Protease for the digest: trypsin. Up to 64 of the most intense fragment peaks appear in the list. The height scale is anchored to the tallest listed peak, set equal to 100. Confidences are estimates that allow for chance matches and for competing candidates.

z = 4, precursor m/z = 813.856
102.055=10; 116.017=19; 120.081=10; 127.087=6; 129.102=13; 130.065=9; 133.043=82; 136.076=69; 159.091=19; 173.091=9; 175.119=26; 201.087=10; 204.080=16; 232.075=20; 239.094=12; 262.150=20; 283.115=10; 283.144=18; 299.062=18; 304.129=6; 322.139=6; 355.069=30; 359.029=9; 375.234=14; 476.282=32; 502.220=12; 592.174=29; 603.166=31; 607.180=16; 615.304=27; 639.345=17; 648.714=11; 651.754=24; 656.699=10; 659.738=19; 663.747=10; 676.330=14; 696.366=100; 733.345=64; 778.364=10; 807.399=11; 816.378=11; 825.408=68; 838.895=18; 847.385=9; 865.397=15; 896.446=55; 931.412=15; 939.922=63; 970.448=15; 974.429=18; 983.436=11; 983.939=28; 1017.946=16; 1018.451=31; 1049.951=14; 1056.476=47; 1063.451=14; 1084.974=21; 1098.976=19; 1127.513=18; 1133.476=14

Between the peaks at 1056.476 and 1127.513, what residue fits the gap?
A difference of 71.037 is observed; it matches alanine (A), residue mass 71.037.

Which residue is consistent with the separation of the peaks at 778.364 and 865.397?
The difference is 87.033, which corresponds to serine (S), residue mass 87.032.

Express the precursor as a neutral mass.
3251.395 Da [(m/z − 1.00728) × 4].

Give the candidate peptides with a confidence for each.
RGQC[+57.0215]LYSLSERDPNSDSC[+57.0215]AC[+57.0215]AEGYTLSR
Reliability: firm

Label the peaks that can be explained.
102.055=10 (imm. E); 116.017=19 (n/a); 120.081=10 (n/a); 127.087=6 (n/a); 129.102=13 (n/a); 130.065=9 (n/a); 133.043=82 (imm. C(cam)); 136.076=69 (imm. Y); 159.091=19 (n/a); 173.091=9 (int. AE-CO); 175.119=26 (y1); 201.087=10 (int. AE); 204.080=16 (int. C[+57.0215]A-CO); 232.075=20 (int. C[+57.0215]A); 239.094=12 (n/a); 262.150=20 (y2); 283.115=10 (n/a); 283.144=18 (n/a); 299.062=18 (n/a); 304.129=6 (int. GYT-H2O); 322.139=6 (int. GYT); 355.069=30 (n/a); 359.029=9 (n/a); 375.234=14 (y3); 476.282=32 (y4); 502.220=12 (b4); 592.174=29 (n/a); 603.166=31 (n/a); 607.180=16 (n/a); 615.304=27 (b5); 639.345=17 (y5); 648.714=11 (n/a); 651.754=24 (n/a); 656.699=10 (n/a); 659.738=19 (n/a); 663.747=10 (n/a); 676.330=14 (n/a); 696.366=100 (y6); 733.345=64 (b12++); 778.364=10 (b6); 807.399=11 (y7-H2O); 816.378=11 (n/a); 825.408=68 (y7); 838.895=18 (b14++); 847.385=9 (b7-H2O); 865.397=15 (b7); 896.446=55 (y8); 931.412=15 (b16-NH3++); 939.922=63 (b16++); 970.448=15 (n/a); 974.429=18 (b17-H2O++); 983.436=11 (b17++); 983.939=28 (n/a); 1017.946=16 (n/a); 1018.451=31 (n/a); 1049.951=14 (n/a); 1056.476=47 (y9); 1063.451=14 (b18++); 1084.974=21 (n/a); 1098.976=19 (b19++); 1127.513=18 (y10); 1133.476=14 (n/a)

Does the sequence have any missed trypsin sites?
The peptide has 2, after R1 and R11.